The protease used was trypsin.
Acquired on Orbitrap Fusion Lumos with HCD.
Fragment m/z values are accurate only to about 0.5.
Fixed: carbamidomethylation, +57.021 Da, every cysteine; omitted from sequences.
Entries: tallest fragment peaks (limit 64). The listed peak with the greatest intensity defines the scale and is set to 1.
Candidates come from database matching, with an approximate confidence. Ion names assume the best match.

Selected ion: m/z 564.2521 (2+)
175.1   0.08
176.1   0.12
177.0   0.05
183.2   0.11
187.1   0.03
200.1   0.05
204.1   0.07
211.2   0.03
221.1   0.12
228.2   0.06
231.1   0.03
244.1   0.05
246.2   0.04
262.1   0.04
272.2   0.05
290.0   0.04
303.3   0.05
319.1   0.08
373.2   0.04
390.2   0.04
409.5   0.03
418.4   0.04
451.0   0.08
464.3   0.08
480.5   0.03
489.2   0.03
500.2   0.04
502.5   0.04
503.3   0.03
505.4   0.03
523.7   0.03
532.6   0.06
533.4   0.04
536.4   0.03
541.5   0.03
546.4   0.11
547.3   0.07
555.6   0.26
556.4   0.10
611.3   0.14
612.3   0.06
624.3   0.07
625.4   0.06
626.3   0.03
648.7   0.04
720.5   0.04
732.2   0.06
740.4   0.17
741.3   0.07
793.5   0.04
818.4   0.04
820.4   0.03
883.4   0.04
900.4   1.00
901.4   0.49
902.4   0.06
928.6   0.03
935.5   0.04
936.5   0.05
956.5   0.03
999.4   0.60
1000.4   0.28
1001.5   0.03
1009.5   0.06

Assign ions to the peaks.
- y6, 900.4
- y7, 999.4
- y6 isotope, 901.4
- y7 isotope, 1000.4
- p-H2O(2+), 555.6
- y5, 740.4
- y4, 611.3
- y6(2+), 451.0
- y1, 175.1
- y3, 464.3
- y5 isotope, 741.3
- b2, 228.2
- y4 isotope, 612.3
- b7-H2O, 935.5
- y6-NH3, 883.4
- b2-NH3, 211.2

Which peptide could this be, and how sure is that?
KVCEFCER
Estimated confidence: 99%
Could also be: none close

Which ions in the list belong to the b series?
b2.